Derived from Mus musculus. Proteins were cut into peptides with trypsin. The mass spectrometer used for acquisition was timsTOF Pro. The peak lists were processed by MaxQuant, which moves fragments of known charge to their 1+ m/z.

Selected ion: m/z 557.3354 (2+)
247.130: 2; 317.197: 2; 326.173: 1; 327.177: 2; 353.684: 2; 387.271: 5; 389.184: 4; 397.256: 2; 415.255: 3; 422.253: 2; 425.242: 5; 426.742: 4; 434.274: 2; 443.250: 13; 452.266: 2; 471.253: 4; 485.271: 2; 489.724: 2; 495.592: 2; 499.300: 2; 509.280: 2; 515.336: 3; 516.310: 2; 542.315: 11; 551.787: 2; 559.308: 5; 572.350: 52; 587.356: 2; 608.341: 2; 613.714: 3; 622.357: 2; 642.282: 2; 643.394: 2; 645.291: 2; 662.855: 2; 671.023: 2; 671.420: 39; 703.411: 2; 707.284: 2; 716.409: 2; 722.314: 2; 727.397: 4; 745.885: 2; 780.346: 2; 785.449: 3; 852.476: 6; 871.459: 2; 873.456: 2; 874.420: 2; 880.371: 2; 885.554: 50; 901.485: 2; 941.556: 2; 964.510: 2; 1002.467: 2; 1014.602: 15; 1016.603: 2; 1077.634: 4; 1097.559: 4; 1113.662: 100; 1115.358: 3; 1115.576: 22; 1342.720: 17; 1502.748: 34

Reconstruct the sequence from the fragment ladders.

Precursor (2+) at m/z 557.3354: neutral mass 1112.656 Da.

y series | from C-terminus | start H2O + H+ (19.018):
y 387.271: +368.253 = unidentified residues
y 515.336: +128.065 = Q
y 572.350: +57.014 = G
y 671.420: +99.070 = V
y 885.554: +214.134 = a gap that could be L/I + T
y 1014.602: +129.048 = E
End of the y ladder to MH+: 99.06 = V

Take a proton (1.007) as the start and read the b series from the N-terminus:
b 443.250: +442.243 = unidentified residues
b 542.315: +99.065 = V
b 727.397: +185.082 = a gap that could be A + N, or G + Q
Last b ion to whole peptide (MH+, less water): 368.26 = unidentified residues

These singly charged ions give only part of the sequence: VE[gap 214.134]VGQ[gap 368.253].

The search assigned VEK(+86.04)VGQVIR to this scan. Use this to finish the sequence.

214.134 Da is K(+86.04), whose residues add up to 214.132.
368.253 Da is VIR, whose residues add up to 368.254.
Total: 1112.655 Da calculated, 1112.656 Da from the precursor.

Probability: 90%
Assignments:
- 387.271: y3
- 515.336: y4
- 572.350: y5
- 671.420: y6
- 885.554: y7
- 1014.602: y8
- 443.250: b3
- 542.315: b4
- 727.397: b6
- 425.242: b3-H2O
- 415.255: a3
- 1113.662: parent